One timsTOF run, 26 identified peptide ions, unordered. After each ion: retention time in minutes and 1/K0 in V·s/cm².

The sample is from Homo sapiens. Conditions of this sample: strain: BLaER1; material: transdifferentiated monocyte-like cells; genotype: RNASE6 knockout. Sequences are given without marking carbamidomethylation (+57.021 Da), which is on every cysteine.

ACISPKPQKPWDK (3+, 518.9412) RT 16.1 min; 1/K0 = 0.814
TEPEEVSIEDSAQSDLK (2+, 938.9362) RT 47.5 min; 1/K0 = 1.116
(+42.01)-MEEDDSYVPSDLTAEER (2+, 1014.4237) RT 71.0 min; 1/K0 = 1.173
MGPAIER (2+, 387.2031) RT 13.5 min; 1/K0 = 0.726
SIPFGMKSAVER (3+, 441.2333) RT 45.2 min; 1/K0 = 0.727
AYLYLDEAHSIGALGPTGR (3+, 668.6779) RT 68.2 min; 1/K0 = 0.879
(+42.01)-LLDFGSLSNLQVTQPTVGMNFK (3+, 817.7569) RT 93.2 min; 1/K0 = 0.947
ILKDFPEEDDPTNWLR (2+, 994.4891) RT 74.0 min; 1/K0 = 1.132
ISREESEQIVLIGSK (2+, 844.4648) RT 41.0 min; 1/K0 = 1.078
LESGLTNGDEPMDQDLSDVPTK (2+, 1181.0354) RT 60.5 min; 1/K0 = 1.270
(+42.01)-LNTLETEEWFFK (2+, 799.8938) RT 88.1 min; 1/K0 = 1.040
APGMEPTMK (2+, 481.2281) RT 15.2 min; 1/K0 = 0.815
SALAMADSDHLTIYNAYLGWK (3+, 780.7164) RT 80.6 min; 1/K0 = 0.916
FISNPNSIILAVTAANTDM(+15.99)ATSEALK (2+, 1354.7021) RT 86.4 min; 1/K0 = 1.406
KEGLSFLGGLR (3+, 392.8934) RT 54.2 min; 1/K0 = 0.693
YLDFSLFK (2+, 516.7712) RT 79.6 min; 1/K0 = 0.841
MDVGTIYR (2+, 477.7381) RT 35.8 min; 1/K0 = 0.825
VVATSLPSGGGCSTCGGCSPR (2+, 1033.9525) RT 27.8 min; 1/K0 = 1.130
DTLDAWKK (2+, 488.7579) RT 20.3 min; 1/K0 = 0.834
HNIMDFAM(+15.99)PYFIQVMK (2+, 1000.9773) RT 86.4 min; 1/K0 = 1.163
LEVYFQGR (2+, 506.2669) RT 40.1 min; 1/K0 = 0.821
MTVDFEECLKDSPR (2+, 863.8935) RT 55.2 min; 1/K0 = 1.129
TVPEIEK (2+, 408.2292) RT 7.3 min; 1/K0 = 0.809
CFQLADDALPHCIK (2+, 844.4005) RT 58.6 min; 1/K0 = 1.115
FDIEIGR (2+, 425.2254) RT 49.6 min; 1/K0 = 0.785
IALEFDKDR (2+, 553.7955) RT 31.2 min; 1/K0 = 0.882